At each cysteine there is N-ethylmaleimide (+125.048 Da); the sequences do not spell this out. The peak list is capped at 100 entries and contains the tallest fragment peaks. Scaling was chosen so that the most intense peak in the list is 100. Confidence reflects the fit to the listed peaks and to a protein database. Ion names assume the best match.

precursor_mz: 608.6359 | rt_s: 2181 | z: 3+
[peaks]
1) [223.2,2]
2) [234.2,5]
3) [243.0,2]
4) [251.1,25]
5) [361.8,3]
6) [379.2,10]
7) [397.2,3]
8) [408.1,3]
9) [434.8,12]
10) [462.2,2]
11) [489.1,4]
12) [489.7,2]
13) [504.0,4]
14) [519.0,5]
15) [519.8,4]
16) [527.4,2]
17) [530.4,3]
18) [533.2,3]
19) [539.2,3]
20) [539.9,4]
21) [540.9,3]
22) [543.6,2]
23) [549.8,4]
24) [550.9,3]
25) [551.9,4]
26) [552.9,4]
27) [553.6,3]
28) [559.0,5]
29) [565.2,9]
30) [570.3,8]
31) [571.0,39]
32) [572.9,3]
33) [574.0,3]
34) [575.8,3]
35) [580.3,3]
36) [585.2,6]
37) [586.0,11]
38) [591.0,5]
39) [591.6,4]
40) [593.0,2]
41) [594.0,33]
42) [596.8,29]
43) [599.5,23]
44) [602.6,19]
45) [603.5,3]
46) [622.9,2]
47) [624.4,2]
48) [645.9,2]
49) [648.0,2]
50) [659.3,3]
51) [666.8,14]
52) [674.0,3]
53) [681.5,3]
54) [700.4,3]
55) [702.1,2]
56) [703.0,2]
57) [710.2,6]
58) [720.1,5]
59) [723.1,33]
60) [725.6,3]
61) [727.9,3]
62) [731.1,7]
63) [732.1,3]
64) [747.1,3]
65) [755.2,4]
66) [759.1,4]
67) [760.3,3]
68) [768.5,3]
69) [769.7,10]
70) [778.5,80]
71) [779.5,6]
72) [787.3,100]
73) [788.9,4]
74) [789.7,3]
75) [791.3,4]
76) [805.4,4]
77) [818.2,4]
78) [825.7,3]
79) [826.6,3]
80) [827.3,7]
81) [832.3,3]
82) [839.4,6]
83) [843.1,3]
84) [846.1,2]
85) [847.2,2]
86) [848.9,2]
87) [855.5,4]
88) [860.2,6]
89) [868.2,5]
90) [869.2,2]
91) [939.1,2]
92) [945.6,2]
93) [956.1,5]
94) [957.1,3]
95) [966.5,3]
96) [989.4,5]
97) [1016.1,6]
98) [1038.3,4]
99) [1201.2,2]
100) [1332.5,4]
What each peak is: {"y6^2": 434.8, "y11^2": 723.1, "y12^2": 787.3, "y13^3": 571.0, "b2": 251.1, "b3": 379.2, "y12-18^2": 778.5, "y13-18^3": 565.2, "a2": 223.2, "y10^2 or b11-18^2": 666.8}
Proposed peptide: LHQIMYGIHEQCVK
Match confidence: 99%
Not ruled out: nothing close
Mass error: +0.0 ppm
Backbone bonds with an ion: 4 of 13
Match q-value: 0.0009
Residues the ladder does not order: I4-I8, H9-K14

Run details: Digested with trypsin. Acquisition: CID on Orbitrap Fusion Lumos. Fragment m/z values are accurate only to about 0.5.